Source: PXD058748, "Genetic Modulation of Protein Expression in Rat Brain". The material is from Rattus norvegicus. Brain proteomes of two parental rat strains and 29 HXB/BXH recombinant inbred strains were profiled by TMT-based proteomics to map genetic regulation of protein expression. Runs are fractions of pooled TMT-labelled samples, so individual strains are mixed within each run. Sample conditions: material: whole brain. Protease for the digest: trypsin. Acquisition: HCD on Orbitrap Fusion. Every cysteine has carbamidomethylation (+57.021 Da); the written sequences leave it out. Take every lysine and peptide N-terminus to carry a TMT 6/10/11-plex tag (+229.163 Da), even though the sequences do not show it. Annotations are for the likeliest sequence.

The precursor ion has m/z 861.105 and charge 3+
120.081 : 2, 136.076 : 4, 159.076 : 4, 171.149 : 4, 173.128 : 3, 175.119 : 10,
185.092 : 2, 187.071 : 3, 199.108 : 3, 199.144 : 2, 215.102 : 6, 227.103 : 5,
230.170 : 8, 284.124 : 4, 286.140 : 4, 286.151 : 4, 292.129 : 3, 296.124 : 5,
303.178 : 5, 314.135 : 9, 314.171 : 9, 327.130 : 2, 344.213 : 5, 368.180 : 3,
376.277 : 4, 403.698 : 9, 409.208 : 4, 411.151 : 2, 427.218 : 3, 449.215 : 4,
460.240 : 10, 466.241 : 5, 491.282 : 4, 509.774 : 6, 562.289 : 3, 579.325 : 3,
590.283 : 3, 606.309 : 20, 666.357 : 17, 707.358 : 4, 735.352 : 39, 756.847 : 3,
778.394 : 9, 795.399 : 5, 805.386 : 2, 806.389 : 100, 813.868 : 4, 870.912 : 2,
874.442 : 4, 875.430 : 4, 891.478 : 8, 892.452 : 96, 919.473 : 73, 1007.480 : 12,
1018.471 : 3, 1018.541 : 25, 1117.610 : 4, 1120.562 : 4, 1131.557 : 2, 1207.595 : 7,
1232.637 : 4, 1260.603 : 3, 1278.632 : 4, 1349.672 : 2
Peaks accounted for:
  120.08 immonium F
  136.08 immonium Y
  159.08 AS internal
  171.15 VV-CO internal
  175.12 y1
  187.07 DA internal
  199.11 PE-CO internal
  199.14 VV internal
  215.10 VD internal
  227.10 PE internal
  230.17 tag ion
  286.14 VDA internal
  286.15 y2-NH3
  292.13 YQ internal
  296.12 PES-H2O internal
  303.18 y2
  314.14 PES internal
  314.17 EAI internal
  344.21 b1
  427.22 PESL internal
  449.22 y3-NH3
  466.24 y3
  491.28 b2
  579.33 y4
  590.28 PESLY internal
  606.31 b3
  666.36 y5
  707.36 a4
  735.35 b4
  778.39 a5
  795.40 y6
  806.39 b5
  874.44 y7-H2O
  875.43 y7-NH3
  891.48 a6
  892.45 y7
  919.47 b6
  1007.48 y8
  1018.54 b7
  1117.61 b8
  1120.56 y9
  1207.60 y10
  1232.64 b9
  1278.63 y11
  1349.67 y12
Matches:
1. NFDEAIVVDAASLDPESLYQR: confident, 99%
Mods: only the fixed ones; Explained intensity: 89%; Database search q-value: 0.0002; Measured neutral mass: 2580.293 Da